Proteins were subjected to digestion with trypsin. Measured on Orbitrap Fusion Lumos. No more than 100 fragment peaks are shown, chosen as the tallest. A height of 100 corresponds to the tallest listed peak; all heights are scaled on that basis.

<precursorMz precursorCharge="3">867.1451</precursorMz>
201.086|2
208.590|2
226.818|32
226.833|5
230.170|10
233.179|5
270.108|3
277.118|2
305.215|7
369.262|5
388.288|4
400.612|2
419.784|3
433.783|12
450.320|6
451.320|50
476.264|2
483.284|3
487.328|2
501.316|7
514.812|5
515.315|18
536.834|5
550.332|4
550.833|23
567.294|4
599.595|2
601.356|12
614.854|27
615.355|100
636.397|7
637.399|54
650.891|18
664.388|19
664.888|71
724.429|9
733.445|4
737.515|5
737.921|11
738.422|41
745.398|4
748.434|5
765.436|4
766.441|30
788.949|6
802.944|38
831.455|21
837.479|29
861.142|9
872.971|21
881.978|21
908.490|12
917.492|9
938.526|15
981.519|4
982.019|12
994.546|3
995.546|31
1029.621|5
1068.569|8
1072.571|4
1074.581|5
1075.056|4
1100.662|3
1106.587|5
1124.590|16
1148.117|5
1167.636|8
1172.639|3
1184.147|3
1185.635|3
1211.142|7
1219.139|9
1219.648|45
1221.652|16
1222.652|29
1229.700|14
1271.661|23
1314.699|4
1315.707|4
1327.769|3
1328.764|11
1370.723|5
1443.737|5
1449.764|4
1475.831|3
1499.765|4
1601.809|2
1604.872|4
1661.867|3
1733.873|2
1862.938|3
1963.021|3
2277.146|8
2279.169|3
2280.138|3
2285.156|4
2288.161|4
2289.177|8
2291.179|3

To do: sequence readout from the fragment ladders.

For the precursor at m/z 867.1451 in charge state 3+, the neutral mass is 2598.413 Da.

y-ion series, C-terminus onward, starting at 19.018 (water plus a proton):
y1 451.320: +432.302 = K(+304.21)
y2 637.399: +186.079 = W
y3 766.441: +129.042 = E
y4 837.479: +71.038 = A
y5 938.526: +101.047 = T
y6 995.546: +57.020 = G
y7 1124.590: +129.044 = E
y8 1271.661: +147.071 = F
y9 1370.723: +99.062 = V
y10 1499.765: +129.042 = E
y12 1733.873: +234.108 = perhaps A + Y, or F + S, or H + P (order unknown)
From the last y ion up to MH+: 865.55 = perhaps E + K(+304.21), after taking off the terminal +304.21 (order unknown)

Series: b; read from: N-terminus; start: a proton (1.007):
b1 737.515: +736.508 = K(+304.21) with the terminal +304.21
b3 1029.621: +292.106 = perhaps E + Y (order unknown)
b4 1100.662: +71.041 = A
b5 1229.700: +129.038 = E
b6 1328.764: +99.064 = V
b7 1475.831: +147.067 = F
b8 1604.872: +129.041 = E
b? 1963.021: +358.149 = an open gap
Mass difference, last b ion to MH+ minus H2O: 618.39 = perhaps K(+304.21) + W (order unknown)

Across the two ladders, b 737.515 to the complement of y 1733.873: 129.04 = E
Across the two ladders, b 1029.621 to the complement of y 1733.873: 163.07 = Y

matched_peptide = (tmtpro)-K(tmtpro)EYAEVFEGTAEWK(tmtpro); calculated_mass = 2598.415 Da.

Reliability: 99%
Annotated peaks:
201.086 int. AE
277.118 int. FE
305.215 whole tag
369.262 b1^2
433.783 b2^2
451.320 y1
515.315 b3^2
550.833 b4^2
615.355 b5^2
637.399 y2
664.888 b6^2
737.515 b1
738.422 b7^2
748.434 y3-H2O
766.441 y3
802.944 b8^2
831.455 b9^2
837.479 y4
861.142 precursor-H2O^3
872.971 b10-H2O^2
881.978 b10^2
908.490 b11-H2O^2
917.492 b11^2
938.526 y5
982.019 b12^2
995.546 y6
1029.621 b3
1075.056 b13^2
1100.662 b4
1106.587 y7-H2O
1124.590 y7
1229.700 b5
1271.661 y8
1328.764 b6
1370.723 y9
1475.831 b7
1499.765 y10
1604.872 b8
1733.873 y12
1963.021 b12